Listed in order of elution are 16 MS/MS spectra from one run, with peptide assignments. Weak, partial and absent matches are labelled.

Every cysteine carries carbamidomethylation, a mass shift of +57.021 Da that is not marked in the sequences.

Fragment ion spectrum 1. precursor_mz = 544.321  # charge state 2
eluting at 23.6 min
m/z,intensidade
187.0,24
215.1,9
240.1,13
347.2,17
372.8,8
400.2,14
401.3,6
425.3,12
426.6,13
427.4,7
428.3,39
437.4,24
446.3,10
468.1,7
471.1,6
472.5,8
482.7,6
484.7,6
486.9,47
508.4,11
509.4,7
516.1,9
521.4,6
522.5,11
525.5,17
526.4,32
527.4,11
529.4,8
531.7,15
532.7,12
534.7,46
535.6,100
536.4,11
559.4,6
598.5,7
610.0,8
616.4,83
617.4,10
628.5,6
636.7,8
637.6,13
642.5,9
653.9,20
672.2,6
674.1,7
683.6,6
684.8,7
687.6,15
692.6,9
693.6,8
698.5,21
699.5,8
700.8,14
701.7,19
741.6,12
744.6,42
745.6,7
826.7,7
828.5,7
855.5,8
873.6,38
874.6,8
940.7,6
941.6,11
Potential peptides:
1. DVEKGIVSIK (99%)
Molecular formula: C48H86N12O16
Cleavage: one end was not made by the enzyme
Residues the ladder does not order: none
What each peak is: 535.6: precursor-H2O^2+, 616.4: y6, 486.9: y9^2+, 744.6: y7, 428.3: y4-H2O or y8-H2O^2+, 873.6: y8, 437.4: y8^2+, 347.2: y3, 741.6: b7, 941.6: b9, 446.3: y4, 617.4: y6 isotope, 215.1: b2, 642.5: b6, 529.4: b5, 874.6: y8 isotope, 372.8: y7^2+, 828.5: b8, 745.6: y7 isotope, 598.5: y6-H2O, 559.4: y5

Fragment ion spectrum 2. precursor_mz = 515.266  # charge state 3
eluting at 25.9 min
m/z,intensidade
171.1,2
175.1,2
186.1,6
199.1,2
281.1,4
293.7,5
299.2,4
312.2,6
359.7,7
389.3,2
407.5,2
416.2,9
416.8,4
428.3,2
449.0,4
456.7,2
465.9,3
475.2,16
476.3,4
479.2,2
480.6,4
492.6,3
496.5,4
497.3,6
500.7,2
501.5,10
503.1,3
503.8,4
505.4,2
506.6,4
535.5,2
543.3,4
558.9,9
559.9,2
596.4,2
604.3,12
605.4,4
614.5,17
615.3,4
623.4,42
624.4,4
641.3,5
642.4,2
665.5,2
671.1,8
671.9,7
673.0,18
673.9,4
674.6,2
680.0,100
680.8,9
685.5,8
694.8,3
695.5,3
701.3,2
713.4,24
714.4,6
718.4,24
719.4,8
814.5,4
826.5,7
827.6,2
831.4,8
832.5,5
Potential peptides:
1. GKIQ(deam)DAVLNEYHR (99%)
Molecular formula: C67H106N20O22
Residues the ladder does not order: G1-K2
What each peak is: 680.0: y11^2+, 623.4: y10^2+, 713.4: b7, 718.4: y5, 614.5: b6 or y10-H2O^2+, 475.2: y3, 604.3: y4, 501.5: y8^2+, 416.2: y6^2+ or y10^3+, 558.9: y9^2+, 719.4: y5 isotope, 831.4: y6, 826.5: b8, 312.2: y2, 186.1: b2, 714.4: b7 isotope, 832.5: y6 isotope, 476.3: y3 isotope, 605.4: y4 isotope, 543.3: b5, 465.9: y7^2+, 175.1: y1, 827.6: b8 isotope

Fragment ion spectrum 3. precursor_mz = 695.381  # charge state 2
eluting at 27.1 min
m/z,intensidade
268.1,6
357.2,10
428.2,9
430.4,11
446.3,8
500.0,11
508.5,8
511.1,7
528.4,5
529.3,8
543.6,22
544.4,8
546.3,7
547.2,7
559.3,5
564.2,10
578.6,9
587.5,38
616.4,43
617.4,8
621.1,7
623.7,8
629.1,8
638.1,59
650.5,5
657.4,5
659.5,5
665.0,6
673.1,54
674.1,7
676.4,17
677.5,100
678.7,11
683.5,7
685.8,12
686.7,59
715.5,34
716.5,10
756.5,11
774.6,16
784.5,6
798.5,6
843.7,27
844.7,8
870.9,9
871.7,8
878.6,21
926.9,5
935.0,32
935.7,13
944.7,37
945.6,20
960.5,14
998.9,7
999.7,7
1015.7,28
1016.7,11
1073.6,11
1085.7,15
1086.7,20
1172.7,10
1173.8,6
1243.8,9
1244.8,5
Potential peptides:
1. DTSAATKVGELVAK (99%)
Molecular formula: C59H104N16O22
Cleavage: one end was not made by the enzyme
Residues the ladder does not order: none
What each peak is: 686.7: precursor-H2O^2+, 638.1: y13^2+, 616.4: y6, 587.5: y12^2+, 944.7: y9, 715.5: y7, 1015.7: y10, 843.7: y8, 1086.7: y11, 945.6: y9 isotope, 774.6: b8, 960.5: b10, 1016.7: y10 isotope, 1073.6: b11, 756.5: b8-H2O, 430.4: y4, 716.5: y7 isotope, 1172.7: b12, 357.2: b4-H2O, 428.2: b5-H2O, 1243.8: b13, 446.3: b5, 629.1: y13-H2O^2+, 529.3: b6-H2O, 844.7: y8 isotope, 508.5: y10^2+, 617.4: y6 isotope, 547.2: b6, 559.3: y5, 1244.8: b13 isotope, 657.4: b7-H2O

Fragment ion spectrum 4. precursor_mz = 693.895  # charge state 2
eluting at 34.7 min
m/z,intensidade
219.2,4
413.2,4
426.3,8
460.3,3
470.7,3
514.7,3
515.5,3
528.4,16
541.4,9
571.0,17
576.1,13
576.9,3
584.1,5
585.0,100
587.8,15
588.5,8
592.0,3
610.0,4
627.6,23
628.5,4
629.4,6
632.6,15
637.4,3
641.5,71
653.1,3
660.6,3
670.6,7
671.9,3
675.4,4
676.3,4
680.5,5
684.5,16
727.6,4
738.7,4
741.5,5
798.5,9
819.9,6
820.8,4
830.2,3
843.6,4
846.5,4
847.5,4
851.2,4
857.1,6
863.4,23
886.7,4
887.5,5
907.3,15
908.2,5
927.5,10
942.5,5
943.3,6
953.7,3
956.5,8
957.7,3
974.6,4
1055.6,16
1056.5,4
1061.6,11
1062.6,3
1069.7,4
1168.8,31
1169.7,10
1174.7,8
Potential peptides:
1. LVLSKEGAEQIIS (99%)
Molecular formula: C61H107N15O21
Cleavage: one end was not made by the enzyme
Residues the ladder does not order: L1-V2
What each peak is: 585.0: b11^2+, 641.5: b12^2+, 1168.8: b11, 1055.6: b10, 528.4: b10^2+, 587.8: y11^2+, 1061.6: y10, 1169.7: b11 isotope, 927.5: b9, 798.5: b8, 541.4: b5, 956.5: y9-H2O, 1174.7: y11, 670.6: b6, 846.5: y8, 974.6: y9, 1056.5: b10 isotope, 219.2: y2, 727.6: b7, 460.3: y4, 1062.6: y10 isotope, 660.6: y6

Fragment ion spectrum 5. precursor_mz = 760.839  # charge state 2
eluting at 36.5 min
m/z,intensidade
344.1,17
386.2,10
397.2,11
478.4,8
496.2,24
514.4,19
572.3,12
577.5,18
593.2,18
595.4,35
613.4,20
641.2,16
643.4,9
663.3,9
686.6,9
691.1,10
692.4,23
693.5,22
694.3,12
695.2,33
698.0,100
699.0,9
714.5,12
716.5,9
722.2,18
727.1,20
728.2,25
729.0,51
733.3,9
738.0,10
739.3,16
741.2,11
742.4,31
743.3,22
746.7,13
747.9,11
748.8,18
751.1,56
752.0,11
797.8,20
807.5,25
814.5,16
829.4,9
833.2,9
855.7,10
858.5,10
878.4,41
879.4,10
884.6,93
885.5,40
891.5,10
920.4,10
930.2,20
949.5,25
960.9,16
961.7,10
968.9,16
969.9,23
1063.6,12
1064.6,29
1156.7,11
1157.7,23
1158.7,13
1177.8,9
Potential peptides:
1. MPDLN(deam)AADVEAAM(ox)R (98%)
Molecular formula: C61H101N17O24S2
Residues the ladder does not order: P2-D3, E10-R14
What each peak is: 878.4: y8, 695.2: y13^2+, 1064.6: y10, 949.5: y9, 807.5: y7, 692.4: y6, 593.2: y5, 344.1: b3, 572.3: b5, 714.5: b7, 879.4: y8 isotope, 643.4: b6, 829.4: b8, 1177.8: y11

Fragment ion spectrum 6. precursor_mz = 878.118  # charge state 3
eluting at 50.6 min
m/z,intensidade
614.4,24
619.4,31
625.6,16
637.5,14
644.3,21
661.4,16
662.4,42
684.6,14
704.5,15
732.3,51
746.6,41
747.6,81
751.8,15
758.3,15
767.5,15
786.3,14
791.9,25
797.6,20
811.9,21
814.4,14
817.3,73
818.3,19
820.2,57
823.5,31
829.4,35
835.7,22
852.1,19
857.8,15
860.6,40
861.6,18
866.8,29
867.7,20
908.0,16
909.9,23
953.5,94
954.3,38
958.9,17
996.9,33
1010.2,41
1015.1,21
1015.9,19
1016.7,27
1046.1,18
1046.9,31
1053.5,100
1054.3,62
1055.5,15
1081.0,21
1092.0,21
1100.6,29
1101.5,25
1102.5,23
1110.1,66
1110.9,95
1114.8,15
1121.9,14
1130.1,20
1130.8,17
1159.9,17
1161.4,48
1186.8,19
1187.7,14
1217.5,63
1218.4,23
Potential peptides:
1. AQDVISLSDSNPKLDELLEN(deam)FKR (70%)
2. AQDVISLSDSN(deam)PKLDELLENFKR (15%)
3. none of these (15%)
Same sequence; the site is what is uncertain.
What each peak is (first sequence): 1053.5: y18^2+, 953.5: y16^2+, 1110.1: y19^2+, 1217.5: y21^2+, 820.2: b22^3+, 1010.2: y17^2+, 614.4: b6 or b12^2+, 909.9: y15^2+, 1092.0: b20^2+, 1159.9: y20^2+, 814.4: b8

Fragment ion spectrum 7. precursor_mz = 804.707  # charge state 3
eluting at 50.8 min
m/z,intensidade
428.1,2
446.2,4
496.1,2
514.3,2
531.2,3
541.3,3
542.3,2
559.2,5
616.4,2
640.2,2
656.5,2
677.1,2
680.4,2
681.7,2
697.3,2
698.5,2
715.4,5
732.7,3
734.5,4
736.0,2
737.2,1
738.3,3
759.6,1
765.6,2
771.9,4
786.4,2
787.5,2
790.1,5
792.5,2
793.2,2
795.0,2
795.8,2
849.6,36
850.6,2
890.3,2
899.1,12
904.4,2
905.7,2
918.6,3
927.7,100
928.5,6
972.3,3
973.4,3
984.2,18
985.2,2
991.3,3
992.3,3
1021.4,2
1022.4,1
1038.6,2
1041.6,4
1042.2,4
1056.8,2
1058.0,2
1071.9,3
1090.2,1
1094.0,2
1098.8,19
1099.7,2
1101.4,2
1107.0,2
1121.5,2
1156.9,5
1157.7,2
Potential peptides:
1. SENDIGVTEDQFDDAVNFLKR (90%)
Molecular formula: C103H158N28O39
Cleavage: one end was not made by the enzyme
Residues the ladder does not order: S1-E2, T8-E9, Q11-R21
What each peak is: 927.7: y16^2+, 849.6: y14^2+, 1098.8: y19^2+, 984.2: y17^2+, 899.1: y15^2+, 715.4: b7, 559.2: b5, 446.2: b4, 1041.6: y18^2+, 734.5: y12^2+, 541.3: b5-H2O, 428.1: b4-H2O, 677.1: y11^2+

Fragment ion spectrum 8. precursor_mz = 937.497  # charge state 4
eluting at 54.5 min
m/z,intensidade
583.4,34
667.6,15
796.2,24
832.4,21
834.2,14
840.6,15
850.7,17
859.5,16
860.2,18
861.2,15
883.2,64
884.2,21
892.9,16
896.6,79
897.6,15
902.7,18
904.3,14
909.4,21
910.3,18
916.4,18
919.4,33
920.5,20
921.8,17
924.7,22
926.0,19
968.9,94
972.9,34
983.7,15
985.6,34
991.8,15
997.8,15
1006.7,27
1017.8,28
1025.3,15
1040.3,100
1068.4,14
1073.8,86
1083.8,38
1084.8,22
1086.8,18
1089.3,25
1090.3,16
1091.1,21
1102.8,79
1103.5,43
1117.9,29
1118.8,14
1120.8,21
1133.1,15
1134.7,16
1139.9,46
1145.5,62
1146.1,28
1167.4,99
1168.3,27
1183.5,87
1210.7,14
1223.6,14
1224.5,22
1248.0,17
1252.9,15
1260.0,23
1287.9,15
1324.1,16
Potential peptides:
1. QAIQSTTIAGETVIVSIWEKGAEIHPNDIVIKER at M+1 (65%)
2. Q(deam)AIQSTTIAGETVIVSIWEKGAEIHPNDIVIKER (15%)
3. QAIQSTTIAGETVIVSIWEKGAEIHPN(deam)DIVIKER (10%)
4. QAIQ(deam)STTIAGETVIVSIWEKGAEIHPNDIVIKER (5%)
A deamidated peptide is hard to tell from a heavier isotope of the unmodified one.
What each peak is (first sequence): 1040.3: y28^3+, 1167.4: y20^2+, 968.9: y26^3+, 1073.8: y29^3+ or y18^2+, 1102.8: y30^3+, 883.2: y23^3+, 1145.5: y31^3+, 1083.8: y9, 1117.9: y19^2+, 1017.8: y17^2+, 1084.8: y9 isotope, 924.7: y16^2+, 860.2: y15^2+, 667.6: y11^2+, 1223.6: y21^2+

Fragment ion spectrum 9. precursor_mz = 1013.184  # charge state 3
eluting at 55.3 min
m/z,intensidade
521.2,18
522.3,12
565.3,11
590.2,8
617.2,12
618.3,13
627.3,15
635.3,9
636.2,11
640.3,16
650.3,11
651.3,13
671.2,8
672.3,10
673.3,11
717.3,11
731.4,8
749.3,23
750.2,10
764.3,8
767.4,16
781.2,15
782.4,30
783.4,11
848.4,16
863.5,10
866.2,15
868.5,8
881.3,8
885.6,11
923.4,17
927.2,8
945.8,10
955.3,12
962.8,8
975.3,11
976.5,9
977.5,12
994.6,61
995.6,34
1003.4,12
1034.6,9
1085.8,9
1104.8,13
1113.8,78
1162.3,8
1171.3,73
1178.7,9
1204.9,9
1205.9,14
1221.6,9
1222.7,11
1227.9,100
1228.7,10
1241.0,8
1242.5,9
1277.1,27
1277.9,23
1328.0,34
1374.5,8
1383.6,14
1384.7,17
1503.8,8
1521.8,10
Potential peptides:
1. IGVLTVLN(deam)GTTDEETAKDIAMHVAAVNPR at M+1 (85%)
2. none of these (15%)
Molecular formula: C130H218N36O45S
Residues the ladder does not order: I1-V3, T5-V6, T11-D12, E13-D18, I19-A20, H22-V23, A25-N27, P28-R29
What each peak is: 1227.9: y23^2+, 1113.8: y21^2+, 1171.3: y22^2+, 994.6: y9, 995.6: y9 isotope, 1328.0: y25^2+, 1277.1: y24^2+ or b25^2+, 923.4: y26^3+, 1384.7: y26^2+, 627.3: y6, 781.2: y22^3+, 1205.9: b23^2+, 1383.6: b27^2+, 618.3: y17^3+, 977.5: y9-NH3 or b19-H2O^2+, 885.6: y25^3+, 565.3: b6-H2O, 975.3: y28^3+ or y18-H2O^2+, 863.5: y8, 1034.6: y19^2+, 1178.7: y11, 590.2: y11^2+, 1374.5: b27-H2O^2+, 1162.3: y22-H2O^2+, 1241.0: b24^2+, 868.5: b9

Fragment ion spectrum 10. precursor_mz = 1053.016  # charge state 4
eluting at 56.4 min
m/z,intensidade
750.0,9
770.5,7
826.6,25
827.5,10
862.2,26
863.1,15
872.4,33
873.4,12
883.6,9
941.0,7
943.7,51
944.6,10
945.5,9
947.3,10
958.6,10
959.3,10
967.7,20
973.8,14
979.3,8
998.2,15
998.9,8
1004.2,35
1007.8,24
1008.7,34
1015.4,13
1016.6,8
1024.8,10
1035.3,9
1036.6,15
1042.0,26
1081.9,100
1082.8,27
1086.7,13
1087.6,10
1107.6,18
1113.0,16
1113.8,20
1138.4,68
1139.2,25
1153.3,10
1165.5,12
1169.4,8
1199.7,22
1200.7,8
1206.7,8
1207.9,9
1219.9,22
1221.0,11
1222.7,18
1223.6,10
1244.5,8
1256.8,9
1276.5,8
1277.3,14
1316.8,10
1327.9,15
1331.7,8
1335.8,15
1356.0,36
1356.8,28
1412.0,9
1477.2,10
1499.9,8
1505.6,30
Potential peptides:
1. KESELEGVTLLGNQGTNYLFEYAPDVLESFPN(deam)KHVNR (20%)
2. KESELEGVTLLGNQGTNYLFEYAPDVLESFPNKHVN(deam)R (20%)
3. KESELEGVTLLGNQGTN(deam)YLFEYAPDVLESFPNKHVNR (20%)
4. KESELEGVTLLGNQ(deam)GTNYLFEYAPDVLESFPNKHVNR (10%)
5. none of these (30%)
Same sequence; the site is what is uncertain.
What each peak is (first sequence): 1081.9: y18^2+, 1138.4: y19^2+, 1356.0: y23^2+, 1004.2: y26^3+, 1008.7: y17^2+, 872.4: b8, 1199.7: b11, 967.7: b18^2+, 1327.9: y22^2+ or b24^2+, 1277.3: y21^2+, 1086.7: b10, 873.4: b8 isotope, 1087.6: b10 isotope, 1477.2: y25^2+, 1256.8: b12, 750.0: b14^2+, 1200.7: b11 isotope, 979.3: y25-H2O^3+

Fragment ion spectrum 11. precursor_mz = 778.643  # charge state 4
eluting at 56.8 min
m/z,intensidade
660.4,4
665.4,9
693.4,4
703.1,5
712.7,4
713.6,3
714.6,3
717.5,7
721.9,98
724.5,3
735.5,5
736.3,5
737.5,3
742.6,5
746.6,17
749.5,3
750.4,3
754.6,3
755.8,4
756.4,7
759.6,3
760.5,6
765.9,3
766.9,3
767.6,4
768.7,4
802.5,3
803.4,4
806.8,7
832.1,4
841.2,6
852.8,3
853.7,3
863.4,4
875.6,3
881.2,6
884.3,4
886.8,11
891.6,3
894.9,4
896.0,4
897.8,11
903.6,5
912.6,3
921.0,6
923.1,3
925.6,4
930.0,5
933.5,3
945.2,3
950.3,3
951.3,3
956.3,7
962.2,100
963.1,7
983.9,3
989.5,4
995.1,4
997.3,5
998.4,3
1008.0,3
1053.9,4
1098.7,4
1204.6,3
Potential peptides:
1. GAVPEHLTSLIAKMEEMGVTIKDEGEGLR at M+1 (85%)
2. none of these (15%)
Molecular formula: C133H224N36O45S2
Residues the ladder does not order: G1-E5, H6-K13, M14-D23, E24-R29
What each peak is: 897.8: y16^2+, 886.8: y24^3+, 665.4: b19^3+ or y18^3+, 660.4: y6

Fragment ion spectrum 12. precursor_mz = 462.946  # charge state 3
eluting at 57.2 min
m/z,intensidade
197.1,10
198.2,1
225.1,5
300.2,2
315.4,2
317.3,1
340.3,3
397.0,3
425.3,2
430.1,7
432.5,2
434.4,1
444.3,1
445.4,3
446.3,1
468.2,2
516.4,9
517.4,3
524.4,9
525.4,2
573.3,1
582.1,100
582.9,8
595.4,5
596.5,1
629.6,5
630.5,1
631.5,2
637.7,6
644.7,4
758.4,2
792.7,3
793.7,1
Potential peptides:
1. (+26)-VVDLAAYIAKKGL (85%)
2. none of these (15%)
Residues the ladder does not order: L4-A5, K11-L13
What each peak is: 582.1: y11^2+, 197.1: a2, 524.4: b5 or y10^2+, 516.4: y5, 595.4: b6, 225.1: b2, 629.6: y6, 340.3: b3, 445.4: y4, 792.7: y7, 517.4: y5 isotope, 397.0: y7^2+, 631.5: y12^2+, 432.5: y8^2+, 758.4: b7, 315.4: y6^2+, 630.5: y6 isotope, 317.3: y3, 793.7: y7 isotope, 446.3: y4 isotope, 596.5: b6 isotope

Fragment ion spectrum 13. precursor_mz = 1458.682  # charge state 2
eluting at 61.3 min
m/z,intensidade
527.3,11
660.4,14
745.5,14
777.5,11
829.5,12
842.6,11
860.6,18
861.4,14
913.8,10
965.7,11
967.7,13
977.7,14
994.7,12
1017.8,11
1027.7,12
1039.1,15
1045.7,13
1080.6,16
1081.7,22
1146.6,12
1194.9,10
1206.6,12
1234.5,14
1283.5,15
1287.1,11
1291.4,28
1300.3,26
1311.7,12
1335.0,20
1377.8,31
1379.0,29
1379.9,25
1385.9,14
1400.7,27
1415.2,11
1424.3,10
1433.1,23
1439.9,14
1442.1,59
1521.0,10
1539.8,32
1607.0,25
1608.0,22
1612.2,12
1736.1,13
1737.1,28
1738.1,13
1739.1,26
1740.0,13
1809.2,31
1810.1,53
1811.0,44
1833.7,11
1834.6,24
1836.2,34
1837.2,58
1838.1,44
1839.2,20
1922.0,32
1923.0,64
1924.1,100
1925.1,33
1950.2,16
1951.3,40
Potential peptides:
1. SEEFSSTQAITEEVKAAIMSEN(deam)TISNV (25%)
2. SEEFSSTQAITEEVKAAIMSENTISN(deam)V (20%)
3. none of these (55%)
Same sequence; the site is what is uncertain.
What each peak is (first sequence): 1837.2: y17, 1838.1: y17 isotope, 1922.0: b18, 1809.2: b17, 1607.0: y15, 1608.0: y15 isotope, 1950.2: y18, 1080.6: b10, 977.7: y9-H2O, 1439.9: b13, 1736.1: y16, 967.7: b9, 777.5: y7, 1521.0: b14-H2O

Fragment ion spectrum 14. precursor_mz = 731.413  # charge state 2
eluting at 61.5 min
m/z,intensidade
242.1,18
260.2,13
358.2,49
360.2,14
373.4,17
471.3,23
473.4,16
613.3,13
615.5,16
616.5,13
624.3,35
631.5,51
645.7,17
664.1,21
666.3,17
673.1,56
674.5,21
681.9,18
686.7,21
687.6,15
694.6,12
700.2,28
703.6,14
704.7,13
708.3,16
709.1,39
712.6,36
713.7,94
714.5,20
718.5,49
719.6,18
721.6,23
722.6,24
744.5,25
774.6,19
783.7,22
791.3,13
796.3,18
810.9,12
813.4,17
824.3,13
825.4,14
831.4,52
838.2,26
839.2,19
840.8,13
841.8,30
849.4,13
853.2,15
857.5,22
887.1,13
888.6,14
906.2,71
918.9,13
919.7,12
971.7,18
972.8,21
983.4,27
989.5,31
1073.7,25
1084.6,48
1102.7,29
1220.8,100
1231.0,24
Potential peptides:
1. LQFTDILGTIKNV (99%)
Molecular formula: C67H112N16O20
Cleavage: one end was not made by the enzyme
Residues the ladder does not order: L1-Q2
What each peak is: 1220.8: y11, 673.1: b12^2+, 831.4: b7, 631.5: y6, 718.5: b6, 1084.6: b10-H2O, 989.5: b9, 1102.7: b10, 744.5: y7, 1073.7: y10, 722.6: precursor-H2O^2+, 1231.0: b11, 857.5: y8, 972.8: y9, 242.1: b2, 971.7: b9-H2O, 719.6: b6 isotope, 813.4: b7-H2O, 473.4: y4 or b4-NH3, 360.2: y3, 888.6: b8

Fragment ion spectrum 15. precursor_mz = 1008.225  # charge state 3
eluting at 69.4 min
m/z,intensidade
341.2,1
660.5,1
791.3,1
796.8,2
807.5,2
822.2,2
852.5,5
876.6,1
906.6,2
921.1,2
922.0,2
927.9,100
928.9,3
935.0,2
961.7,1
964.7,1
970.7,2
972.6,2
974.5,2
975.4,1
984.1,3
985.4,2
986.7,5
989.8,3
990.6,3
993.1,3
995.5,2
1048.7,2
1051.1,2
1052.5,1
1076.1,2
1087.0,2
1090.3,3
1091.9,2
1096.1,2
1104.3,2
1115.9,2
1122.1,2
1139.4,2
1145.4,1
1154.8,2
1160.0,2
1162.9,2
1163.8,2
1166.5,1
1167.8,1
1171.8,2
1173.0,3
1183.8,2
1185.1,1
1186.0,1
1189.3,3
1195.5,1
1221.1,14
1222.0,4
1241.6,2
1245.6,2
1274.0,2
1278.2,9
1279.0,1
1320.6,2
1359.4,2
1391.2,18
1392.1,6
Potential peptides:
1. LQPENPTM(ox)EPIILQ(deam)NVSILGKVIGVFR (20%)
2. LQPENPTM(ox)EPIILQN(deam)VSILGKVIGVFR (15%)
3. none of these (65%)
Same sequence; the site is what is uncertain.
What each peak is (first sequence): 927.9: y25^3+, 1391.2: y25^2+, 1221.1: y22^2+, 1278.2: y23^2+, 852.5: y23^3+, 984.1: y18^2+, 1173.0: y21^2+, 1171.8: y11-NH3, 1048.7: y19^2+

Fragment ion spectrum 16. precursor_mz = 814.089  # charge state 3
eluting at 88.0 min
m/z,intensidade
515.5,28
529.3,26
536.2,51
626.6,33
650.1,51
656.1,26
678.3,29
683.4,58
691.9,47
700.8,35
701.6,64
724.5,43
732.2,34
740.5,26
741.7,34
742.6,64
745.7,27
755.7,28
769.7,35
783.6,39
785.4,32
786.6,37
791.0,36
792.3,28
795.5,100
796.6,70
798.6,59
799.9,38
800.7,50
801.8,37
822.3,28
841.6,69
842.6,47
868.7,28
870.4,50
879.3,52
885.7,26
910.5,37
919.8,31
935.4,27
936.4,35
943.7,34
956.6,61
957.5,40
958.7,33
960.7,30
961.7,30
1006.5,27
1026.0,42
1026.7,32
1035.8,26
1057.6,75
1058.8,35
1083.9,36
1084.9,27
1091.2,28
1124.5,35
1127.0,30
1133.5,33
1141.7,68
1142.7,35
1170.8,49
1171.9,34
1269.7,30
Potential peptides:
1. FIVSGHGIFVIQGQDGTFFDVR at M+1 (65%)
2. FIVSGHGIFVIQGKDGTFFDVR at M+1 (20%)
What each peak is (first sequence): 1057.6: b10, 841.6: y7, 1141.7: y10, 742.6: b14^2+, 956.6: y8, 683.4: y5, 879.3: b17^2+, 650.1: b12^2+, 536.2: y4, 1170.8: b11, 691.9: y12^2+, 842.6: y7 isotope, 1026.0: b19^2+, 957.5: y8 isotope, 799.9: b15^2+, 1083.9: b20^2+, 1058.8: b10 isotope, 1142.7: y10 isotope, 741.7: y13^2+, 1171.9: b11 isotope, 1133.5: b21^2+, 1269.7: y11, 678.3: b13^2+, 529.3: b10^2+

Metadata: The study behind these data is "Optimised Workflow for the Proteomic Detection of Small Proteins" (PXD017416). This sample is of Bacillus subtilis subsp. subtilis str. 168 origin. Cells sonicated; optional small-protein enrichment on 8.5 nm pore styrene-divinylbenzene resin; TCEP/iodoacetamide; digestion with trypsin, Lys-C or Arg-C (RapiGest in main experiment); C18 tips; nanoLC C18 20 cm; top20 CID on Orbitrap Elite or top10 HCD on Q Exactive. The sample: strain: 168 trp+; material: cells (intracellular proteins); extract: Arg-C digest; method: LTQ Orbitrap Elite, CID. Proteolysis: trypsin. The experiment used CID for fragmentation. The fragment scans are low resolution (about ±0.5 m/z).